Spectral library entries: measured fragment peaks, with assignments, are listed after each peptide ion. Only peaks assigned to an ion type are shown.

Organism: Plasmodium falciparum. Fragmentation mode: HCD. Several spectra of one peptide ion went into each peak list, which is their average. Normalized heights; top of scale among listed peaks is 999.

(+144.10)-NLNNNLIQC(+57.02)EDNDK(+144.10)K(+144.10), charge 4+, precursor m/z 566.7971
• peak(101.07, 163) imm Q
• peak(102.06, 176) imm E
• peak(133.04, 247) imm C(cam)
• peak(145.11, 384) cleaved tag
• peak(229.09, 213) internal NN
• peak(259.15, 272) b1
• peak(282.21, 468) y2++
• peak(291.22, 999) y1
• peak(372.24, 299) b2
• peak(396.75, 273) y4++
• peak(445.26, 208) y5-H2O++
• peak(563.42, 444) y2
• peak(598.80, 344) y7++
• peak(653.82, 396) y8-H2O++
• peak(654.32, 664) y8-NH3++
• peak(662.83, 283) y8++
• peak(714.37, 820) b5
• peak(719.37, 239) y9++
• peak(827.46, 307) b6
Confidence: high, 99%